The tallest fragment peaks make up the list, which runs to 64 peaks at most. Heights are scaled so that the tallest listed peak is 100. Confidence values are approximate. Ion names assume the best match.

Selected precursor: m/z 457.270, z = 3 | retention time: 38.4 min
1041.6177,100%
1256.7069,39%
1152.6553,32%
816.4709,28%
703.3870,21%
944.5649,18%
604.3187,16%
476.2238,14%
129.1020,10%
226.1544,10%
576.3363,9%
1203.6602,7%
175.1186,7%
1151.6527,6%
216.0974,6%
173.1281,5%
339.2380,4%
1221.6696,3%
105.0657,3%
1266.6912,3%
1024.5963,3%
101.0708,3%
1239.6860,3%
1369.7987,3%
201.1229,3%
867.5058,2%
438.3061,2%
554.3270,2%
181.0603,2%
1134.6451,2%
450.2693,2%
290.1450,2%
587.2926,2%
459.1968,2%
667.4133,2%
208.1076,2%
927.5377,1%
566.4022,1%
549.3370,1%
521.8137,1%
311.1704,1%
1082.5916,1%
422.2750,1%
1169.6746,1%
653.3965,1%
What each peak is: y(1) at 175.1186, y(2) at 290.1450, y(3) at 476.2238, y(4) at 604.3187, y(5) at 703.3870, y(6) at 816.4709, y(7) at 944.5649, y(8) at 1041.6177, y(9) at 1169.6746, y(10) at 1256.7069, b(2) at 201.1229, b(5) at 554.3270, b(6) at 667.4133, y(3)-NH3 at 459.1968, y(4)-NH3 at 587.2926, y(7)-NH3 at 927.5377, y(8)-NH3 at 1024.5963, y(9)-NH3 at 1152.6553, y(9)-H2O++ at 576.3363, y(10)-NH3 at 1239.6860, b(3)-H2O at 311.1704, a(2) at 173.1281, precursor at 1369.7987, int(SQ) at 216.0974, int(PK) at 226.1544, int(PKI) at 339.2380, int(PKIV) at 438.3061, int(PKIVK) at 566.4022, immonium Q at 101.0708
Leading candidate: LSQPKIVKWDR
Assignment confidence: 99%
Other possibilities: none
Modifications: none
Cleavages seen: 10 of 10
Protein: Beta-2-microglobulin (B2M, P61769)
Neutral mass: 1368.788 Da

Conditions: PMA-differentiated THP-1 cells infected with BCG-GFP; lysis, immunoprecipitation with W6/32 (HLA class I), acid elution, RP-HPLC cleanup into two pooled fractions (odd/even); nanoLC-MS/MS on Orbitrap Fusion Lumos, HCD, searched with no enzyme specificity. The sample: organism: Homo sapiens infected with Mycobacterium bovis BCG; strain: THP-1; material: macrophage-like cells (PMA-differentiated); treatment: infection with BCG-GFP; extract: HLA class I-bound peptides (W6/32 immunoprecipitation); fraction: pooled odd HPLC fractions. Was there a digestion step? No, the peptides were measured without protease treatment. The data come from Orbitrap Fusion Lumos.